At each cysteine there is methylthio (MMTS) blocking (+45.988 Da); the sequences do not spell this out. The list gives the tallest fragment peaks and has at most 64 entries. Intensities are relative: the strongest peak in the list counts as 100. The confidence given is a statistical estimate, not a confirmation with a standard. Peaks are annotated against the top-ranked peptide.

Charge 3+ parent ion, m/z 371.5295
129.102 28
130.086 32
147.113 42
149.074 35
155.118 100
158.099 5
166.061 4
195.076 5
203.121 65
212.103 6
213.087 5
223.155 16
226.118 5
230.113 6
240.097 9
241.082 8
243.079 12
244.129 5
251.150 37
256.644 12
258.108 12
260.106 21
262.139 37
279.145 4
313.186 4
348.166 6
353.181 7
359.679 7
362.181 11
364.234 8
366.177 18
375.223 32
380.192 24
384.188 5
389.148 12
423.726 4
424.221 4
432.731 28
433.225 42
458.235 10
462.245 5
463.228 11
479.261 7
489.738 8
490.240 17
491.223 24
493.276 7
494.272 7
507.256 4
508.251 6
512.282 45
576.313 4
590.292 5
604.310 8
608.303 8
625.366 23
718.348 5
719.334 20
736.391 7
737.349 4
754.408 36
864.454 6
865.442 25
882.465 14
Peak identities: [(203.121, "a2"), (512.282, "y4"), (147.113, "y1"), (433.225, "y7-17(2+)"), (262.139, "y2"), (251.150, "int IH"), (754.408, "y6"), (375.223, "y3"), (130.086, "y1-17"), (432.731, "y7-18(2+)"), (129.102, "y1-18"), (865.442, "y7-17"), (380.192, "int EIH"), (625.366, "y5"), (260.106, "int MQ"), (366.177, "int HLD"), (223.155, "int IH-28"), (882.465, "y7"), (389.148, "int MQE"), (258.108, "int QE"), (256.644, "y4(2+)"), (362.181, "int EIH-18"), (240.097, "int QE-18"), (364.234, "int IHL"), (494.272, "y4-18"), (479.261, "int IHLD"), (736.391, "y6-18"), (493.276, "int EIHL"), (508.251, "int QEIH"), (864.454, "y7-18"), (230.113, "int QE-28"), (244.129, "y2-18"), (507.256, "y8(2+)"), (313.186, "y5(2+)")]
Shortlist:
- VMQEIHLDK (near certain, 99%)
PTMs: none
Elemental formula: C48H81N13O15S
Calculated monoisotopic mass: 1111.5696 Da
Precursor mass error: -2.6 ppm
Share of listed intensity explained: 66%
Backbone bonds with an ion: 8 of 8
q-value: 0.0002
Taxon: Marchantia polymorpha

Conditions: The specimen is from Marchantia polymorpha. The protease here was trypsin. MS/MS on Orbitrap Exploris 480, fragmentation by HCD.